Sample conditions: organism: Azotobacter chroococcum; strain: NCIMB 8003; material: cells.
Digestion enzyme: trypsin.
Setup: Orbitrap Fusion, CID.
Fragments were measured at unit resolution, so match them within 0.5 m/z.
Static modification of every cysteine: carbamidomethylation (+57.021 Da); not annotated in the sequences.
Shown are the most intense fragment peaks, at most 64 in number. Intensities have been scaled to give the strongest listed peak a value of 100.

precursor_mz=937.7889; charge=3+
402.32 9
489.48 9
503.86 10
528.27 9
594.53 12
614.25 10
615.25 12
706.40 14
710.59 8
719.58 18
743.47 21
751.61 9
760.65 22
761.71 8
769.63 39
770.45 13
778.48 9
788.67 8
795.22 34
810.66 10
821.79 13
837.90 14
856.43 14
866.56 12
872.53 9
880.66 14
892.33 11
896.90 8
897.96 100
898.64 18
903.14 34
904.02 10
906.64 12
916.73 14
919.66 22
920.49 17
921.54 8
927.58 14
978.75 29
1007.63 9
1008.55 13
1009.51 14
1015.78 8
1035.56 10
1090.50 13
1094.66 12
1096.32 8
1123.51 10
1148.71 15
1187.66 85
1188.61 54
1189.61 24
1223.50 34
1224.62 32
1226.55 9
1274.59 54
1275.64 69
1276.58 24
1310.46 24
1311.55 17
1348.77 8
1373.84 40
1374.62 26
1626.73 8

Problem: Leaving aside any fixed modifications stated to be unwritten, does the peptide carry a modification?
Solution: Nope.

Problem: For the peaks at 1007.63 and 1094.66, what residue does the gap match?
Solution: The gap equals 87.03 and corresponds to serine (S), which has a residue mass of 87.03.

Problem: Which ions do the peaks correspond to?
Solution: y9^2 at 594.53, y4 at 614.25, y5 at 743.47, y12^2 at 751.61, b13^2 at 769.63, y13^2 at 795.22, y6 at 856.43, y21^3 at 866.56, b7 at 892.33, y15^2 at 903.14, y7 at 927.58, b17^2 at 978.75, b8 at 1007.63, y8 at 1090.50, b9 at 1094.66, y18^2 at 1096.32, y9 at 1187.66, y9 iso1 at 1188.61, b10 at 1223.50, b10 iso1 at 1224.62, y10 at 1274.59, b11 at 1310.46, b11 iso1 at 1311.55, y11 at 1373.84

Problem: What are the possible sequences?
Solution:
* VDYENRDDSESKVSPYALEYLYR	99%

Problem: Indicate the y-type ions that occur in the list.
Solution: y4, y5, y6, y7, y8, y9, y10, y11, y12, y13, y15, y18 and y21.